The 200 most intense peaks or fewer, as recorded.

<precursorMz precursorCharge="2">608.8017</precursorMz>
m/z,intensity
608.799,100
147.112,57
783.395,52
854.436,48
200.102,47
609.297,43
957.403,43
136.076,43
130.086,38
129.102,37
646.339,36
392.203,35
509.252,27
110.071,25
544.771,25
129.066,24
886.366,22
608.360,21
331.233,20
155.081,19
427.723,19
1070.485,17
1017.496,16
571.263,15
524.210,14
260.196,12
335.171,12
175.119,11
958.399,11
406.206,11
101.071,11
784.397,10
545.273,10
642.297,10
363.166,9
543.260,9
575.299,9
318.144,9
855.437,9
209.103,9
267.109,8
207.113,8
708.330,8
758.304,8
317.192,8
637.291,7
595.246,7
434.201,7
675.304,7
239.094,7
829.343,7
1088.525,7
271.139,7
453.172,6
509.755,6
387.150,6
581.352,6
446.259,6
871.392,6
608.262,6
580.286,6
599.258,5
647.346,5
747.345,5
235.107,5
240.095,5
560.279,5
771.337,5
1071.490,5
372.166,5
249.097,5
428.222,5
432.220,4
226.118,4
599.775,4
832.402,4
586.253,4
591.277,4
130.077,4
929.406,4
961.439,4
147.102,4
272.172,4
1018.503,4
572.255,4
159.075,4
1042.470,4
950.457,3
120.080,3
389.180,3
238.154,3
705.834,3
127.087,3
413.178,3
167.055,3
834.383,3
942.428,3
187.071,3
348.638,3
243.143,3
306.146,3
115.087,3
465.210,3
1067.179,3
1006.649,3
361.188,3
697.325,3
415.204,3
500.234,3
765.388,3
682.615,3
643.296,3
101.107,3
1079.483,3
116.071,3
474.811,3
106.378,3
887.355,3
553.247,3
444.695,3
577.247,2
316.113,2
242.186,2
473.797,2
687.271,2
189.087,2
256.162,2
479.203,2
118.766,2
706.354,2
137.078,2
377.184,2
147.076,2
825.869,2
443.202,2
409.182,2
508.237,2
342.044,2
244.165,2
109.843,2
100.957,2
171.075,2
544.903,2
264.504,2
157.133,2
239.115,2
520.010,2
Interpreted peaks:
m/z 147.112: y1
m/z 260.196: y2
m/z 331.233: y3
m/z 446.259: y4
m/z 575.299: y5
m/z 646.339: y6
m/z 783.395: y7
m/z 392.203: y7^2
m/z 854.436: y8
m/z 427.723: y8^2
m/z 1017.496: y9
m/z 509.252: y9^2
m/z 1088.525: y10
m/z 544.771: y10^2
m/z 580.286: y11^2
m/z 129.066: b2
m/z 200.102: b3
m/z 363.166: b4
m/z 434.201: b5
m/z 571.263: b6
m/z 642.297: b7
m/z 771.337: b8
m/z 886.366: b9
m/z 957.403: b10
m/z 479.203: b10^2
m/z 1070.485: b11
m/z 129.102: y1-H2O
m/z 130.086: y1-NH3
m/z 242.186: y2-H2O
m/z 765.388: y7-H2O
m/z 553.247: b6-H2O
m/z 101.071: a2
m/z 335.171: a4
m/z 406.206: a5
m/z 929.406: a10
m/z 608.799: prec^2
m/z 159.075: DA-CO internal
m/z 187.071: DA internal
m/z 207.113: AY-CO internal
m/z 209.103: AH internal
m/z 235.107: AY internal
m/z 306.146: AAY internal
m/z 316.113: AED internal
m/z 372.166: YAH internal
m/z 377.184: AAYA internal
m/z 387.150: AEDA internal
m/z 409.182: AHAE internal
m/z 443.202: AYAH internal
m/z 453.172: HAED internal
m/z 101.107: K immonium
m/z 110.071: H immonium
m/z 136.076: Y immonium
m/z 137.078: Y immonium iso1
m/z 428.222: y8^2 iso1
m/z 509.755: y9^2 iso1
m/z 545.273: y10^2 iso1
m/z 609.297: prec^2 iso1
m/z 643.296: b7 iso1
m/z 647.346: y6 iso1
m/z 784.397: y7 iso1
m/z 855.437: y8 iso1
m/z 958.399: b10 iso1
m/z 1018.503: y9 iso1
m/z 1071.490: b11 iso1
First choice: GAAYAHAEDAIK, 99%
Chemical formula: C53H81N15O18 | Calculated mass: 1215.5884 Da | Precursor mass error: +0.4 ppm | Explained intensity: 74% | Backbone bonds with an ion: 11 of 11 | Protein match: 2-hydroxyacyl-CoA lyase (AXG93_3114s1020, A0A176W849) | Location: 755-766 | Taxon: Marchantia polymorpha | Residues whose order the peaks leave open: none

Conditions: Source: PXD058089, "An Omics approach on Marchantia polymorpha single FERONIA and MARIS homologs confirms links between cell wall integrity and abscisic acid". The sample derives from Marchantia polymorpha. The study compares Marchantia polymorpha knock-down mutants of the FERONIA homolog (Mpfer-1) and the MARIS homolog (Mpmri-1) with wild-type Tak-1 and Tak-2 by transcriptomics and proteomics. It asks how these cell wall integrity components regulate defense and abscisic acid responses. Sample conditions: run type: fraction series; material: thallus with rhizoids; pooled conditions: Tak-1, Tak-2, Mpfer-1, Mpmri-1; extract: strong cation exchange fractionation; fraction: SCX fraction 7. Cleaved with trypsin. The peptide ions were fragmented by HCD; the mass spectrometer was Q Exactive Plus.